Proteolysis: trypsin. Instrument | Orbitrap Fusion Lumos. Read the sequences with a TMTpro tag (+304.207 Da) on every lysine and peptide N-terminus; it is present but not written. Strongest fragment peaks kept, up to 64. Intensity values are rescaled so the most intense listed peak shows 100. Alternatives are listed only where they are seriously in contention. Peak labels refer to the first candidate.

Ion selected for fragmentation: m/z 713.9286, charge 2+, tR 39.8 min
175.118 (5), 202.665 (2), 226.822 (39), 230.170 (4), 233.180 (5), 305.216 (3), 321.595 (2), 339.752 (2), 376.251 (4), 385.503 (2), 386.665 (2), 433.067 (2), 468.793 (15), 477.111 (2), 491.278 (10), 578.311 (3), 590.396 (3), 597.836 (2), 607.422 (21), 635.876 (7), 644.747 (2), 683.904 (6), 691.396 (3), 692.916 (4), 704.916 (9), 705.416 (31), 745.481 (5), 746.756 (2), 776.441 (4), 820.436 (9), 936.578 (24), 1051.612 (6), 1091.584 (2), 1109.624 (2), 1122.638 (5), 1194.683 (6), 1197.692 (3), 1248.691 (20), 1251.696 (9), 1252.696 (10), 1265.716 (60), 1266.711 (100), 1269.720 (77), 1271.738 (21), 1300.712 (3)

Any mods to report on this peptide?
No.

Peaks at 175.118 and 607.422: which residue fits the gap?
The two peaks differ by 432.304; this matches lysine (K) with a TMTpro tag, residue mass 432.302.

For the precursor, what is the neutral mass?
With 1.00728 as the proton mass, (m/z − 1.00728) × 2 = 1425.843 Da.

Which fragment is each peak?
175.118 y1+
305.216 cleaved tag
376.251 b1+
468.793 y5++
491.278 b2+
578.311 b3+
590.396 y2-NH3+
607.422 y2+
691.396 b4+
704.916 p-H2O++
705.416 p-NH3++
820.436 b5+
936.578 y5+
1051.612 y6+

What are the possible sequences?
ADSLEKR (confidence 99%)

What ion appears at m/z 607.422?
Ion y2+ is the peak at m/z 607.422: the last 2 residues (KR), charge 1+.

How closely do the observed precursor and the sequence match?
Taking 713.9291 as the calculated m/z, the error equals -0.7 ppm.

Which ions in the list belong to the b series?
b1, b2, b3, b4 and b5.